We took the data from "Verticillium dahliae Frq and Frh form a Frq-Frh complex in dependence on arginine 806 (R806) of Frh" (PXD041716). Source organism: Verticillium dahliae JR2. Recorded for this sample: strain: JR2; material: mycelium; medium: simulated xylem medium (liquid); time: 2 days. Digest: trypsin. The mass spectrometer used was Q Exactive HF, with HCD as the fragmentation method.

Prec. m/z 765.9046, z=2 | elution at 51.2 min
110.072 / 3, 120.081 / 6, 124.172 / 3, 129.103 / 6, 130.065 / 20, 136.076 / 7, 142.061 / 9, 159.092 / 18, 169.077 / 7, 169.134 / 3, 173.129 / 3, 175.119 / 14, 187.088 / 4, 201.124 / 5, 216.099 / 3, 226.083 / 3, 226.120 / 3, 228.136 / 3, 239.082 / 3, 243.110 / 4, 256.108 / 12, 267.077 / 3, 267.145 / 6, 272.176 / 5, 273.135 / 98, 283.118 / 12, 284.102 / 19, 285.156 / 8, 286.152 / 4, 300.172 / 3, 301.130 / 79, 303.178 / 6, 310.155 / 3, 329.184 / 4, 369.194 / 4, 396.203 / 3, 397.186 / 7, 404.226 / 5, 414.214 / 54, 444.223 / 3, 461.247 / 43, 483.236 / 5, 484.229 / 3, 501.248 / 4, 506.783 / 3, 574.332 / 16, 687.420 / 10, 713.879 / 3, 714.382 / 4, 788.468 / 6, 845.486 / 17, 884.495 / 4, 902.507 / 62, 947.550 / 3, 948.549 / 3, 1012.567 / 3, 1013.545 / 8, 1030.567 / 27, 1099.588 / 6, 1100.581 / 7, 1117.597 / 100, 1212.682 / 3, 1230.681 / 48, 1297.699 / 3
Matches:
  NWLSQGGTLIGTQR | near certain
PTMs: none; Elemental formula: C66H107N21O21; Intensity explained: 84%; Bond coverage: 12 of 13; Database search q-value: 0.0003; Organism: Verticillium dahliae; Measured neutral mass: 1529.795 Da; Order not fixed by the main ion series: N1-W2
Peak annotations:
110.072 / 3 [?], 120.081 / 6 [?], 124.172 / 3 [?], 129.103 / 6 [?], 130.065 / 20 [?], 136.076 / 7 [?], 142.061 / 9 [?], 159.092 / 18 [immonium W], 169.077 / 7 [?], 169.134 / 3 [?], 173.129 / 3 [int(LS-CO)], 175.119 / 14 [y1+], 187.088 / 4 [?], 201.124 / 5 [int(LS)], 216.099 / 3 [int(SQ)], 226.083 / 3 [?], 226.120 / 3 [?], 228.136 / 3 [?], 239.082 / 3 [?], 243.110 / 4 [int(QGG)], 256.108 / 12 [?], 267.077 / 3 [?], 267.145 / 6 [?], 272.176 / 5 [int(WL-CO)], 273.135 / 98 [a2+], 283.118 / 12 [b2-H2O+], 284.102 / 19 [b2-NH3+], 285.156 / 8 [?], 286.152 / 4 [y2-NH3+], 300.172 / 3 [int(WL)], 301.130 / 79 [b2+], 303.178 / 6 [y2+], 310.155 / 3 [?], 329.184 / 4 [int(LSQ)], 369.194 / 4 [?], 396.203 / 3 [b3-H2O+], 397.186 / 7 [b3-NH3+], 404.226 / 5 [y3+], 414.214 / 54 [b3+], 444.223 / 3 [y4-NH3+], 461.247 / 43 [y4+], 483.236 / 5 [b4-H2O+], 484.229 / 3 [?], 501.248 / 4 [b4+], 506.783 / 3 [y10-H2O++], 574.332 / 16 [y5+], 687.420 / 10 [y6+], 713.879 / 3 [?], 714.382 / 4 [?], 788.468 / 6 [y7+], 845.486 / 17 [y8+], 884.495 / 4 [y9-H2O+], 902.507 / 62 [y9+], 947.550 / 3 [?], 948.549 / 3 [?], 1012.567 / 3 [?], 1013.545 / 8 [y10-NH3+], 1030.567 / 27 [y10+], 1099.588 / 6 [y11-H2O+], 1100.581 / 7 [y11-NH3+], 1117.597 / 100 [y11+], 1212.682 / 3 [y12-H2O+], 1230.681 / 48 [y12+], 1297.699 / 3 [?]